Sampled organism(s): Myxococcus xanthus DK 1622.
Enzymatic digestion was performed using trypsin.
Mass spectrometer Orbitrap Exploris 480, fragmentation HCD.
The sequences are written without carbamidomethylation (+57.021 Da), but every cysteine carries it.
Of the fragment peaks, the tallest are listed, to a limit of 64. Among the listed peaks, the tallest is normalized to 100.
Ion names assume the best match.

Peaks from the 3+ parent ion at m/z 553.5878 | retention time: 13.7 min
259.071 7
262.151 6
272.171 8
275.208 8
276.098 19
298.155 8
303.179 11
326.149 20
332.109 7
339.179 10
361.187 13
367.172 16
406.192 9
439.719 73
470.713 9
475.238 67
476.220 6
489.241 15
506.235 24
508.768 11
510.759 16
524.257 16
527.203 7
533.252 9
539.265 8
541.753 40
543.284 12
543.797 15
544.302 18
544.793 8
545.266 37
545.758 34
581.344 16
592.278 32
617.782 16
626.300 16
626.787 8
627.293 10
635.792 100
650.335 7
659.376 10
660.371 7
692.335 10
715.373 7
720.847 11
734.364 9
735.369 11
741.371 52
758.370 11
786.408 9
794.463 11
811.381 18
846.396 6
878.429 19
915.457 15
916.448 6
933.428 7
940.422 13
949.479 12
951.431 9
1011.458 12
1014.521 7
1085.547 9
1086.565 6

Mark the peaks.
303.179 = y2 +QR, 489.241 = y4 +GE, 626.300 = y5 +H, 811.381 = y7 +GQ, 406.192 = y7²⁺, 940.422 = y8 +E, 470.713 = y8²⁺, 1011.458 = y9 +A, 506.235 = y9²⁺, 541.753 = y10²⁺ +A, 592.278 = y11²⁺ +T, 635.792 = y12²⁺ +S, 692.335 = y13²⁺ +I, 720.847 = y14²⁺ +G, 276.098 = b2 +W(+31.99)G, 476.220 = b4 +IS, 626.787 = y12-H2O²⁺, 361.187 = a3, 627.293 = y12-H2O²⁺ 13C

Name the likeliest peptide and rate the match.
W(+31.99)GISTAAEGQHGEQR - 90%

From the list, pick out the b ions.
b2 and b4.

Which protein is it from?
2-oxoisovalerate dehydrogenase subunit alpha (MXAN_4564, Q1D3P1), residues 197 to 211.

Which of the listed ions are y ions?
y2, y4, y5, y7, y8, y9, y10, y11, y12, y13 and y14.

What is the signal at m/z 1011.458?
The peak at m/z 1011.458 is y9: the last 9 residues (AEGQHGEQR), charge 1+.